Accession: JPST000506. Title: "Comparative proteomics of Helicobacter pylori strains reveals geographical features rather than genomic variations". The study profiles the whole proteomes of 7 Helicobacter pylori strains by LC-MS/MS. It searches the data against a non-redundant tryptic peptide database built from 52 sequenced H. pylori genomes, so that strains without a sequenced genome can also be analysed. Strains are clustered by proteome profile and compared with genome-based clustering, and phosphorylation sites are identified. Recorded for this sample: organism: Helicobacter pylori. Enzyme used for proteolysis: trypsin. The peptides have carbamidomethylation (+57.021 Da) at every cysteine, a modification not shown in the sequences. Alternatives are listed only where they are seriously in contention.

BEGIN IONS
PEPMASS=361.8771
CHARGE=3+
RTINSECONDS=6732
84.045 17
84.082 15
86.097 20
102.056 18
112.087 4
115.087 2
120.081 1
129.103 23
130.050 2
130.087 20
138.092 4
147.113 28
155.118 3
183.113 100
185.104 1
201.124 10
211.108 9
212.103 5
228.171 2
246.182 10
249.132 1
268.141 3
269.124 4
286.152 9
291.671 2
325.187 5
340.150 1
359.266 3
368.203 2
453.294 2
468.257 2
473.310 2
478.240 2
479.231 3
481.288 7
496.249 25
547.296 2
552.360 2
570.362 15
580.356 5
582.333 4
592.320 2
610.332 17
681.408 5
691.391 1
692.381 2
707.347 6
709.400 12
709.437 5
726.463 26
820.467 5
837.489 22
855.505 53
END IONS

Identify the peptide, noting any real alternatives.
EVERPNIVK
Estimated confidence: near certain
Other possibilities: nothing close

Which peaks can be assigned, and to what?
147.113 (y1), 246.182 (y2), 359.266 (y3), 473.310 (y4), 570.362 (y5), 726.463 (y6), 855.505 (y7), 129.103 (y1-H2O), 130.087 (y1-NH3), 228.171 (y2-H2O), 709.437 (y6-NH3), 837.489 (y7-H2O), 211.108 (b2-H2O), 340.150 (b3-H2O), 496.249 (b4-H2O), 707.347 (b6-H2O), 102.056 (a1), 201.124 (a2), 212.103 (internal PN), 268.141 (internal ER-H2O), 286.152 (internal ER), 325.187 (internal PNI), 368.203 (internal RPN), 481.288 (internal RPNI), 84.045 (Imm-E-H2O), 84.082 (Imm-K-NH3), 86.097 (Imm-L/I), 112.087 (Imm-R-NH3)

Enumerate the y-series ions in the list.
y1, y2, y3, y4, y5, y6 and y7.

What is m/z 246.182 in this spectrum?
The peak at m/z 246.182 is the ion y2, which here means the last 2 residues (VK), charge 1+.

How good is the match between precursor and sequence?
The calculated m/z comes out at 361.8767, for an error of +1.0 ppm.